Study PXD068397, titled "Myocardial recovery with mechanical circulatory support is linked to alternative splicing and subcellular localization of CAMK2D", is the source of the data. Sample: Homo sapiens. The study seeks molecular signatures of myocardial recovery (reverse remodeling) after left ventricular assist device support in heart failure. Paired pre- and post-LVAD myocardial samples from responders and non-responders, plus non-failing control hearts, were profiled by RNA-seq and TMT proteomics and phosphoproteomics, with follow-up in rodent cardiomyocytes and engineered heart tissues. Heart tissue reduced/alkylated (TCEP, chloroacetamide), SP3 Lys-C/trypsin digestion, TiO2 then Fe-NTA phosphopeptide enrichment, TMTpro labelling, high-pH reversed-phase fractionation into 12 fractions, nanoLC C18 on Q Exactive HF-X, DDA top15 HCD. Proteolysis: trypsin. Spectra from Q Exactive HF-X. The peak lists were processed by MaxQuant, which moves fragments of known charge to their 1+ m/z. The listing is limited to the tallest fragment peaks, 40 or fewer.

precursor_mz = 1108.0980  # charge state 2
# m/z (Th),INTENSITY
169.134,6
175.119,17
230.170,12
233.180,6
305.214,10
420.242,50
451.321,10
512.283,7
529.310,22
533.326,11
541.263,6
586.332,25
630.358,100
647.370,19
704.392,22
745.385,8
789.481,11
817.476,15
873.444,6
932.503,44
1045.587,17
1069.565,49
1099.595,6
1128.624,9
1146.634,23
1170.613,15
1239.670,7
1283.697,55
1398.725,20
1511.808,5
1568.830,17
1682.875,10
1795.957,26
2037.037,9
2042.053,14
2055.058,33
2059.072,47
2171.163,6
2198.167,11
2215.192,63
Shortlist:
1) [TMTpro]-DLNGIDLTPVQDTPVASR (prob. 99%)
Modified residues: a TMTpro tag on the N-terminus
Chemical formula: C89[13C]7H160N24[15N]2O33
Theoretical neutral mass: 2214.1817 Da
Error: -0.1 ppm
Cleavages seen: 13 of 17
From protein: Axin interactor, dorsalization-associated protein (AIDA, Q96BJ3)
Location: 195-212
Protein's organism: Homo sapiens
Residues whose order the peaks leave open: P9-V10, P14-S17
Identified fragments: y1 at 175.119, tag ion at 305.214, b1 at 420.242, y5-17 at 512.283, y5 at 529.310, b2 at 533.326, int(PVQDT) at 541.263, y6 at 630.358, b3 at 647.370, b4 at 704.392, y7 at 745.385, a5 at 789.481, b5 at 817.476, y8 at 873.444, b6 at 932.503, b7 at 1045.587, y10 at 1069.565, precursor-17^2 at 1099.595, b8-18 at 1128.624, b8 at 1146.634, y11 at 1170.613, y12 at 1283.697, y13 at 1398.725, y14 at 1511.808, y15 at 1568.830, y16 at 1682.875, y17 at 1795.957, precursor at 2215.192